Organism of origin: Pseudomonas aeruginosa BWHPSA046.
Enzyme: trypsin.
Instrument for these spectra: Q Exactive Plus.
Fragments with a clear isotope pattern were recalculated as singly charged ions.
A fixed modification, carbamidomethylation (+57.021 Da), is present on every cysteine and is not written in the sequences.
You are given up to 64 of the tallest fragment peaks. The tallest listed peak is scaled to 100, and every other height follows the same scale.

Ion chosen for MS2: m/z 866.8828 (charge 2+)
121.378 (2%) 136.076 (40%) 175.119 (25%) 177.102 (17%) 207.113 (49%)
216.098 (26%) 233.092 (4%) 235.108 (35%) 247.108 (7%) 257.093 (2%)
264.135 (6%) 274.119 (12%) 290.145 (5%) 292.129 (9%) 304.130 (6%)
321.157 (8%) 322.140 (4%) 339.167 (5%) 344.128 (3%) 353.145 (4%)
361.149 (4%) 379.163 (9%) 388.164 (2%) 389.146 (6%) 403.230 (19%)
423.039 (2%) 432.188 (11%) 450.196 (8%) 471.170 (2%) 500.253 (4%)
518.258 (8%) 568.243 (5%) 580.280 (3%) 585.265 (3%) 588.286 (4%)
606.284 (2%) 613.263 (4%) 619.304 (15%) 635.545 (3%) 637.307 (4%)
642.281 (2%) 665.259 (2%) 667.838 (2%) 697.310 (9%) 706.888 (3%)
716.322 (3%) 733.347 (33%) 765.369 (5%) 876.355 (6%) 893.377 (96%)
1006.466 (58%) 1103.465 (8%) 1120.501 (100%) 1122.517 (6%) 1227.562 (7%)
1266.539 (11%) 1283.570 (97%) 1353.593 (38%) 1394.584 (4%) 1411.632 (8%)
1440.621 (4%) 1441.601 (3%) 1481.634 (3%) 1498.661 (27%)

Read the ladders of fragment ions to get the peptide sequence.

The precursor sits at m/z 866.8828 with charge 2+, so the neutral mass is 1731.751 Da.

The y-ion series, read from the C-terminus, with a start of 19.018 (water plus a proton):
y1 175.119: +156.101 = R
y2 290.145: +115.026 = D
y3 403.230: +113.085 = L/I
y4 518.258: +115.028 = D
y5 619.304: +101.046 = T
y6 733.347: +114.043 = N
y7 893.377: +160.030 = C(+57.02)
y8 1006.466: +113.089 = L/I
y9 1120.501: +114.035 = N
y10 1283.570: +163.069 = Y
y11 1411.632: +128.062 = Q
y12 1498.661: +87.029 = S
Mass difference, last y ion to MH+: 234.10 = maybe A + Y, or F + S, or H + P; order not shown

b series from the N-terminal end, starting value H+ (1.007):
b2 235.108: +234.101 = maybe A + Y, or F + S, or H + P; order not shown
b3 322.140: +87.032 = S
b4 450.196: +128.056 = Q
b5 613.263: +163.067 = Y

These steps get as far as [gap 234.101]SQYNLCNTDLDR, leaving the gaps open. I and L are not distinguished.

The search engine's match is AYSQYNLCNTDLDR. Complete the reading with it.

234.101 = AY (calculated 234.100)
Whole peptide: calculated 1731.752 Da, measured 1731.751.

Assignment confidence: almost certain, 99%
Peak identities:
| m/z | ion |
|---|---|
| 136.076 | Imm-Y |
| 175.119 | y1 |
| 207.113 | a2 |
| 216.098 | internal SQ |
| 235.108 | b2 |
| 264.135 | internal QY-CO |
| 290.145 | y2 |
| 292.129 | internal QY |
| 304.130 | b3-H2O |
| 322.140 | b3 |
| 361.149 | internal YSQ-H2O |
| 379.163 | internal YSQ |
| 388.164 | internal NLC |
| 403.230 | y3 |
| 432.188 | b4-H2O |
| 450.196 | b4 |
| 518.258 | y4 |
| 585.265 | a5 |
| 613.263 | b5 |
| 619.304 | y5 |
| 642.281 | y10++ |
| 697.310 | y11-H2O++ |
| 716.322 | y6-NH3 |
| 733.347 | y6 |
| 876.355 | y7-NH3 |
| 893.377 | y7 |
| 1006.466 | y8 |
| 1120.501 | y9 |
| 1266.539 | y10-NH3 |
| 1283.570 | y10 |
| 1411.632 | y11 |
| 1481.634 | y12-NH3 |
| 1498.661 | y12 |